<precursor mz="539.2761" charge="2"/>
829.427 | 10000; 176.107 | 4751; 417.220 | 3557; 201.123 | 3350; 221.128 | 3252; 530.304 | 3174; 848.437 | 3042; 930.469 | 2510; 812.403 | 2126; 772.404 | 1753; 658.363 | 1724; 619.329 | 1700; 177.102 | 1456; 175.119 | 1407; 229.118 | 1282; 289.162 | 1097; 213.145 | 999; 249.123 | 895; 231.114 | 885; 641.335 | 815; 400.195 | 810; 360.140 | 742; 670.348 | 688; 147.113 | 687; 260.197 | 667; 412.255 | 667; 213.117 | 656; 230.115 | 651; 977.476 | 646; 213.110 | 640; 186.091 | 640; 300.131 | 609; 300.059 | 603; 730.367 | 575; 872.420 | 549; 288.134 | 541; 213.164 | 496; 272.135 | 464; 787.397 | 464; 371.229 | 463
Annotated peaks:
ion	m/z
y1	175.119
a2	221.128
b2-18	231.114
b2	249.123
y2-17	272.135
b3-18	288.134
y2	289.162
internal GNQ	300.131
y3-17	400.195
y3	417.220
y4	530.304
y5-17	641.335
y5	658.363
y6	772.404
y7-17	812.403
y7	829.427
y8	930.469
Assignment: FTGNQIQNR
Conf.: 0.99
Formula: C45H72N16O15
Matched intensity: 57%
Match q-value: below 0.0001
Order not shown by the fragments: none

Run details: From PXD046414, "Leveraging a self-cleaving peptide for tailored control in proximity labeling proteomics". The material is from Homo sapiens. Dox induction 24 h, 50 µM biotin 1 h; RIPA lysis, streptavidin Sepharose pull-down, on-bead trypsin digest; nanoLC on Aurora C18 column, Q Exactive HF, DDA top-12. The sample: material: cells; extract: streptavidin pull-down of biotinylated proteins. Proteins were digested with trypsin. Instrument = Q Exactive HF. Peaks come from MaxQuant's processed lists, in which most multiply charged fragments are given as 1+.